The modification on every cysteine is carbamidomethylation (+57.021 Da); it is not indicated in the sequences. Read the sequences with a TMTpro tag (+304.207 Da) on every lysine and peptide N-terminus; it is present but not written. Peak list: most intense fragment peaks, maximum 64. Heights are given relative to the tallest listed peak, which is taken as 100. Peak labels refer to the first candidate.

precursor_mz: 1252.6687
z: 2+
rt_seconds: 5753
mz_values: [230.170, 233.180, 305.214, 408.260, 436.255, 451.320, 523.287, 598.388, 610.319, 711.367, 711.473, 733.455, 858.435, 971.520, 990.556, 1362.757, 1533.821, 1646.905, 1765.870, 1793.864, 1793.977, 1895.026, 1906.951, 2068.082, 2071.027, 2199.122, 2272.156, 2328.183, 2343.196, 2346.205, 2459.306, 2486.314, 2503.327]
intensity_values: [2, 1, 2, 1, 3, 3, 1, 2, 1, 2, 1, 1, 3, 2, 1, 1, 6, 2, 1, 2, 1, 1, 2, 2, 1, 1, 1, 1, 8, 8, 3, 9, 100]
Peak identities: 451.320 is y1 +K | 598.388 is y2 +F | 711.473 is y3 +L | 990.556 is y5 +QE(na) | 1362.757 is y9 | 1533.821 is y11 +GN | 1646.905 is y12 +I | 1793.977 is y13 +F | 1895.026 is y14 +T | 436.255 is b1 +M | 523.287 is b2 +S | 610.319 is b3 +S | 711.367 is b4 +T | 858.435 is b5 +F | 971.520 is b6 +I | 1793.864 is b14 | 1906.951 is b15 +L | 408.260 is a1 | 1765.870 is a14 | 305.214 is intact tag
Best candidate: MSSTFIGNSTAIQELFK, carrying a sodium ion in place of a proton (+21.982 Da) at an undetermined site
Match confidence: 0.90
Close rivals: nothing close
Neutral mass: 2503.323 Da

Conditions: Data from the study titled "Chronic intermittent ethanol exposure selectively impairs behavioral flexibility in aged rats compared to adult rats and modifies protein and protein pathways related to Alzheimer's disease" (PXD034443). Organism(s): Rattus norvegicus. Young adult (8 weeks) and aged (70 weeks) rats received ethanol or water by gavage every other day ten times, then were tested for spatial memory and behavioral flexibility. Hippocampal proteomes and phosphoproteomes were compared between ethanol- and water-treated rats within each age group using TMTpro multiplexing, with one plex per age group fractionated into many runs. The peptides come from proteins digested with trypsin. Instrument: Q Exactive HF.